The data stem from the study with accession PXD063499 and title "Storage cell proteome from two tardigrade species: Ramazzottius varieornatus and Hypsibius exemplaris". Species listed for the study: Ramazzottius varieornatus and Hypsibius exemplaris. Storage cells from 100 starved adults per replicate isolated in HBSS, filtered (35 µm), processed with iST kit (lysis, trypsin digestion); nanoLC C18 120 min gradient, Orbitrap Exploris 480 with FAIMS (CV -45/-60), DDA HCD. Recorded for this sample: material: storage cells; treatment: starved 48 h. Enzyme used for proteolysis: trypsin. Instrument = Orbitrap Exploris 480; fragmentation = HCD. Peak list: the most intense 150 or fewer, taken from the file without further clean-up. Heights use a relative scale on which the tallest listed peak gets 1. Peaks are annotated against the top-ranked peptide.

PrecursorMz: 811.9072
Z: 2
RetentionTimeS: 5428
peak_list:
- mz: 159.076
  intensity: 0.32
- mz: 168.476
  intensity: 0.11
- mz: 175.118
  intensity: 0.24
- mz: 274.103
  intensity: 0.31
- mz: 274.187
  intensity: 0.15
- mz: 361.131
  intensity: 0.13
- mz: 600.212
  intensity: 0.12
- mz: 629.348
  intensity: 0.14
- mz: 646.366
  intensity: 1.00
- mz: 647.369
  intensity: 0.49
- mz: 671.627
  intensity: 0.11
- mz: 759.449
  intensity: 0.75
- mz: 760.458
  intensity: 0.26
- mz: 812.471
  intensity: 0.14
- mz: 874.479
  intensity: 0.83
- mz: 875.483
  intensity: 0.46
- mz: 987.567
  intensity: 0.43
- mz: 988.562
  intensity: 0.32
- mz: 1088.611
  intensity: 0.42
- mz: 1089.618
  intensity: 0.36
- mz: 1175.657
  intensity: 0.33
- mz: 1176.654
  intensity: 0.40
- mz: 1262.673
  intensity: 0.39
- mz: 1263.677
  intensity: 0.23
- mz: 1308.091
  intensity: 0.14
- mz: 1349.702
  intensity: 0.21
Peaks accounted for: y1 +R 175.118, y2 +V 274.187, y5 +PQF 646.366, y6 +L 759.449, y7 +D 874.479, y8 +L 987.567, y9 +T 1088.611, y11 +SS 1262.673, y12 +S 1349.702, b2 +SA 159.076, b3 +D 274.103, b4 +S 361.131, y5-NH3 629.348, y5 isotope 647.369, y6 isotope 760.458, y7 isotope 875.483, y8 isotope 988.562, y9 isotope 1089.618, y11 isotope 1263.677
Assignment: SADSSSTLDLPQFVR (near certain, 99%)
Theoretical neutral mass: 1621.7948 Da
Precursor mass error: +3.1 ppm
Explained intensity: 85%
Backbone bonds with an ion: 10 of 14
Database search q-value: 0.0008
From protein: Tectonic domain-containing protein (RvY_12635-1, A0A1D1VM63)
Organism: Ramazzottius varieornatus
Measured neutral mass: 1621.800 Da